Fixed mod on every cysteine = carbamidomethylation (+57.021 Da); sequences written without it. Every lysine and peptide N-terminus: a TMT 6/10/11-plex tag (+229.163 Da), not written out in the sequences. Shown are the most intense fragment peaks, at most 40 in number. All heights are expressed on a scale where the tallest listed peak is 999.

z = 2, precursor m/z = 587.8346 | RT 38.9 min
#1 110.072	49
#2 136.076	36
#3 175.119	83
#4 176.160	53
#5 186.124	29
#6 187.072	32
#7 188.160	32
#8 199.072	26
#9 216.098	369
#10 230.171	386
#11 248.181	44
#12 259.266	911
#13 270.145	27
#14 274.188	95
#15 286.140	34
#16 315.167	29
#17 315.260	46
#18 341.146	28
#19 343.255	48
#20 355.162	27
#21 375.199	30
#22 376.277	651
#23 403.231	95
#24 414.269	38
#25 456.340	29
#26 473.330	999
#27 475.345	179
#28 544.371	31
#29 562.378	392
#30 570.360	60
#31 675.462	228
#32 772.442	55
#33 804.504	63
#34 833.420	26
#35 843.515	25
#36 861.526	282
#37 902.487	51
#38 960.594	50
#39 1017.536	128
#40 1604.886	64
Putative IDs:
#1 ILSNN[Deamidated]EVR, 0.70
#2 ILSN[Deamidated]NEVR, 0.05
#3 none of these, 0.25
Measured neutral mass: 1173.655 Da
Labelled peaks for the leading candidate:
- 175.119: y1
- 230.171: cleaved tag
- 274.188: y2
- 315.260: a1
- 343.255: b1
- 403.231: y3
- 456.340: b2
- 772.442: b5

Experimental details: Species of origin: Bacillus subtilis PY79. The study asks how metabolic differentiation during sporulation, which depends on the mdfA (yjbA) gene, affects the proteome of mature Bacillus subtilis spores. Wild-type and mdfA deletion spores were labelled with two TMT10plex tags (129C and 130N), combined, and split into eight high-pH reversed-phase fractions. Sample details: strain: PY79; material: mature spores; extract: high pH reversed-phase peptide fraction; fraction: 2. Digestion of the proteins employed trypsin. The mass spectrometer used for acquisition was Orbitrap Fusion.